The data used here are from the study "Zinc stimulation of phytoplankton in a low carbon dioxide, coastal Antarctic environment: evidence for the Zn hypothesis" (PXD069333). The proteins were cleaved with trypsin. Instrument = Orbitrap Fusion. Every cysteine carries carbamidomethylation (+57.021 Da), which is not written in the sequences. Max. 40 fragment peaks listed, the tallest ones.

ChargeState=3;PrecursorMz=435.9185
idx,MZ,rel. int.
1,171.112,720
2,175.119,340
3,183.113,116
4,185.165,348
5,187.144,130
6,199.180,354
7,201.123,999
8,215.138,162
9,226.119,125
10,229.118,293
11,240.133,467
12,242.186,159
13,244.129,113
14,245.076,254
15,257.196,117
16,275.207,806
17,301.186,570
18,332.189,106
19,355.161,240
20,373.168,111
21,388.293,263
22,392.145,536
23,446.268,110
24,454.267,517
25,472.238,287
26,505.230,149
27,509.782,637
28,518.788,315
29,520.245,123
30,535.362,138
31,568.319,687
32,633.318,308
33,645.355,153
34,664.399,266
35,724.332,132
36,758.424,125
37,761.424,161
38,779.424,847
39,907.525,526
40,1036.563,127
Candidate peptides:
#1 GLVEKDEFIKK	firm
Mods: none | Formula: C60H100N14O18 | Error: -0.3 ppm | Explained intensity: 69% | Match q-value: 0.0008
Annotation: 275.207: y(2), 388.293: y(3), 535.362: y(4), 664.399: y(5), 779.424: y(6), 907.525: y(7), 454.267: y(7)²⁺, 1036.563: y(8), 518.788: y(8)²⁺, 568.319: y(9)²⁺, 171.112: b(2), 257.196: y(2)-H2O, 761.424: y(6)-H2O, 509.782: y(8)-H2O²⁺, 242.186: a(3), 201.123: int VE-CO, 229.118: int VE, 244.129: int KD, 245.076: int DE, 392.145: int DEF, 472.238: int VEKD, 505.230: int DEFI